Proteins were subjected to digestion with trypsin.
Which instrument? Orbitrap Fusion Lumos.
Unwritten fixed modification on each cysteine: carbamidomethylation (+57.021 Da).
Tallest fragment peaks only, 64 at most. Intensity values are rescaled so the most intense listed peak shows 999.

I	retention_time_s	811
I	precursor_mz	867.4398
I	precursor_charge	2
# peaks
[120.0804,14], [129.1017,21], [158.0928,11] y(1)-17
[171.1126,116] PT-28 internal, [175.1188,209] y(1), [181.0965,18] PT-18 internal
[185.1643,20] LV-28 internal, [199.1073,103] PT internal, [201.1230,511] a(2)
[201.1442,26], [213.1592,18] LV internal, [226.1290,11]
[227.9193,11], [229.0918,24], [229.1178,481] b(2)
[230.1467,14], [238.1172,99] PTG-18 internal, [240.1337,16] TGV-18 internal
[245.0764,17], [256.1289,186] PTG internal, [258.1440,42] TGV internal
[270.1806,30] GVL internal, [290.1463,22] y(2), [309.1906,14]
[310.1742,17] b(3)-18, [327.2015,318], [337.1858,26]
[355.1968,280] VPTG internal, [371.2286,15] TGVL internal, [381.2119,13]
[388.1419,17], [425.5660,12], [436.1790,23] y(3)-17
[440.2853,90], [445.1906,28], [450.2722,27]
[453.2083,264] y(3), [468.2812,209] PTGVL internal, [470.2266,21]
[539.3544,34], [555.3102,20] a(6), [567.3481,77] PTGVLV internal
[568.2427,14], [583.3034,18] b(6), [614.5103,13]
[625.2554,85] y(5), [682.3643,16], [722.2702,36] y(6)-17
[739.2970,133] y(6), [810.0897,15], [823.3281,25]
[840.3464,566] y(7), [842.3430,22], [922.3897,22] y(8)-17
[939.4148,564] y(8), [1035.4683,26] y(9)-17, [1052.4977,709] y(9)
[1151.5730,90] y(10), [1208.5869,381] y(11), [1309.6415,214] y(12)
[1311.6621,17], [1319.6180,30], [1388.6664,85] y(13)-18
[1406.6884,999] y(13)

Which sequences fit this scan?
DLVPTGVLVTNGDYDR
Confidence: near certain, 99%

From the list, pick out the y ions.
y1, y2, y3, y5, y6, y7, y8, y9, y10, y11, y12 and y13.

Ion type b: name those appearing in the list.
b2 and b6.

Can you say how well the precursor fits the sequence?
The expected m/z is 867.4389, making the error +1.1 ppm.